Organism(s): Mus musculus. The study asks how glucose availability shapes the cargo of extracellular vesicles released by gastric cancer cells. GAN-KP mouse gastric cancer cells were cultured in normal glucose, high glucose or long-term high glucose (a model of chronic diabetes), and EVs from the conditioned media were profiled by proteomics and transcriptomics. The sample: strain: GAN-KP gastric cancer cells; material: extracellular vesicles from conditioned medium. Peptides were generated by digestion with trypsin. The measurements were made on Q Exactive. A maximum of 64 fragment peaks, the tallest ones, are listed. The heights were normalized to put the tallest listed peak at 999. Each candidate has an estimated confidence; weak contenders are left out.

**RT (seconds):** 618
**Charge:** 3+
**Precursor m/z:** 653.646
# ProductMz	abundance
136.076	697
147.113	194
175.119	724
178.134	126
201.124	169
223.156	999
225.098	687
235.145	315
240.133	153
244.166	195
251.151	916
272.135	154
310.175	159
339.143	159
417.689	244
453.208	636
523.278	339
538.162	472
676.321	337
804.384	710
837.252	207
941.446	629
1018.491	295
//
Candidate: HLNSHMNALHQGMQANR
Certainty: 90%
Modifications: none
Monoisotopic mass: 1957.9112 Da
Explained intensity: 68%
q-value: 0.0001
Taxon: Mus musculus
What each peak is:
* 175.119 = y1
* 223.156 = a2
* 225.098 = SH internal
* 251.151 = b2
* 272.135 = y2-NH3
* 339.143 = NSH internal
* 417.689 = b7++
* 453.208 = b8++
* 676.321 = y6
* 804.384 = y7
* 941.446 = y8
* 1018.491 = b9